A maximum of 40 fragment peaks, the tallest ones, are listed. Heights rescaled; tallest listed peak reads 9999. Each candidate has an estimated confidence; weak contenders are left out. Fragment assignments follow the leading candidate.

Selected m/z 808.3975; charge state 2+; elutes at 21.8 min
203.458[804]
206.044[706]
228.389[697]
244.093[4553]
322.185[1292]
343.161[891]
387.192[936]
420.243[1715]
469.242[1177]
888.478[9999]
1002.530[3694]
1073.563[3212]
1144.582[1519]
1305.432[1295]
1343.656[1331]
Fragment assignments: 420.243 (y4), 888.478 (y9), 1002.530 (y10), 1073.563 (y11), 1144.582 (y12), 244.093 (b2), 343.161 (b3), 469.242 (internal PGTNV)
Sequence: DQVEAANPGTNVSVSK (90%)
Mods: none
Chemical formula: C66H110N20O27
Calculated mass: 1614.7849 Da
Precursor mass error: -2.8 ppm
Matched intensity: 79%
Bonds covered: 7 of 15

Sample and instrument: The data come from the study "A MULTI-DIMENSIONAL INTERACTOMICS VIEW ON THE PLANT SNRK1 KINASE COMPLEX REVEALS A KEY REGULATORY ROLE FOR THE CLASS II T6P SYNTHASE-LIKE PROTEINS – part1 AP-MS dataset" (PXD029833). The biological material was derived from Arabidopsis thaliana. The sample was digested using trypsin.